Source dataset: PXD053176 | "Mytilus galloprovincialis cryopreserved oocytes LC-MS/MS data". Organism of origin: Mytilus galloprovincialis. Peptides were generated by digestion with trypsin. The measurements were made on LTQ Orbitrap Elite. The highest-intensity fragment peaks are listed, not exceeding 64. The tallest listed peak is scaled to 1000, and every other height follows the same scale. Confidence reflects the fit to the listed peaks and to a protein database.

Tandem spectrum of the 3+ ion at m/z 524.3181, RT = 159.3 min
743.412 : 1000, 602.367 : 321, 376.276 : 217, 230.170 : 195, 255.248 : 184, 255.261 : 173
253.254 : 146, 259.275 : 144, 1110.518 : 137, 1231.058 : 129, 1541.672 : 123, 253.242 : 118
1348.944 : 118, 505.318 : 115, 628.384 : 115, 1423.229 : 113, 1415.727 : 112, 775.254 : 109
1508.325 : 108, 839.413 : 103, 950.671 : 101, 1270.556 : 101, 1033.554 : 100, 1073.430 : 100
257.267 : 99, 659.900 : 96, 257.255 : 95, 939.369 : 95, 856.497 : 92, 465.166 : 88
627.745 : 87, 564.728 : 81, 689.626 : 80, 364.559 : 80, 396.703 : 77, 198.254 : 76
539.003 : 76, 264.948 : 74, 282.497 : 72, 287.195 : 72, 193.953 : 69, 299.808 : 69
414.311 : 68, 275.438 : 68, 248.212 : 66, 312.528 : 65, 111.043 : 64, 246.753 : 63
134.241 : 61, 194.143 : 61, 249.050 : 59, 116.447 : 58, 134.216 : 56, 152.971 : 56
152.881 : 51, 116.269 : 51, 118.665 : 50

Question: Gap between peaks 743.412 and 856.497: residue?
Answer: A residue mass of 113.084, that of leucine or isoleucine (L/I), matches the observed gap of 113.085.

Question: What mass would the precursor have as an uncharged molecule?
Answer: The calculation (m/z − 1.00728) × 3 returns 1569.932 Da.

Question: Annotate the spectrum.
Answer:
230.170 → intact tag
376.276 → y1
505.318 → y2
602.367 → y3
628.384 → b4
743.412 → b5
856.497 → b6

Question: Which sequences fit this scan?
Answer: [+229.1629]-DVLADLIPEK[+229.1629] (prob. 0.99)

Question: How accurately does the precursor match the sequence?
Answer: The error is -3.7 ppm relative to the theoretical m/z of 524.3201.

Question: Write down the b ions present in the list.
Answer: b4, b5 and b6.

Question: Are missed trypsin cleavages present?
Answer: No missed sites.